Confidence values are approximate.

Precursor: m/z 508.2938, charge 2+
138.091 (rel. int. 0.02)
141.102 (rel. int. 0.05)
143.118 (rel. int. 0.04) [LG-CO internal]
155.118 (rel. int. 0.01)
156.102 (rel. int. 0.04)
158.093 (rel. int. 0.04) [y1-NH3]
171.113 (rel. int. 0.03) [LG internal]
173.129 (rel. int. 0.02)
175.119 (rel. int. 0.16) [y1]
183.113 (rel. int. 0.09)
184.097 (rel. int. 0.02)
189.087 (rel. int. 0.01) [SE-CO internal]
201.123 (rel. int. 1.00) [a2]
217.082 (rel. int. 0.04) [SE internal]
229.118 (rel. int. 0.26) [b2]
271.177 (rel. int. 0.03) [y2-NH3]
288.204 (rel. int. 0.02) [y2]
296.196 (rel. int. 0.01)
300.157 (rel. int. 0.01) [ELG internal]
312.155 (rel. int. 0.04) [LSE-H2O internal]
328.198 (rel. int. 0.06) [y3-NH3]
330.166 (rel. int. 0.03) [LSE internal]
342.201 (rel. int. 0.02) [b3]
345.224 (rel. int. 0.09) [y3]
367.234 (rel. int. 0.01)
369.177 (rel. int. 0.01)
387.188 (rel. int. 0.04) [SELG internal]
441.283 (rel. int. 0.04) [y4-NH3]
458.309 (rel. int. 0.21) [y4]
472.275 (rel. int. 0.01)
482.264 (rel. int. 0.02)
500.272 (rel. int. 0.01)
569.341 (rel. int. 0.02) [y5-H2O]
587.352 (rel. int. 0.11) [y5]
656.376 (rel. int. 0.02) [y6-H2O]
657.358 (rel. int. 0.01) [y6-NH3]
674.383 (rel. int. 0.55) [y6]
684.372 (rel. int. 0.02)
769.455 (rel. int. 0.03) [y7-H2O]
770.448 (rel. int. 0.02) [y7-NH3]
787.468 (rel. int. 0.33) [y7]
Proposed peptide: DLLSELGIR
Match probability: 99%
Molecular formula: C44H78N12O15
Intensity explained: 90%
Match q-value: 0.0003
Precursor neutral mass: 1014.573 Da

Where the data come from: The digesting enzyme was trypsin. The peptide ions were fragmented by HCD; the mass spectrometer was Q Exactive.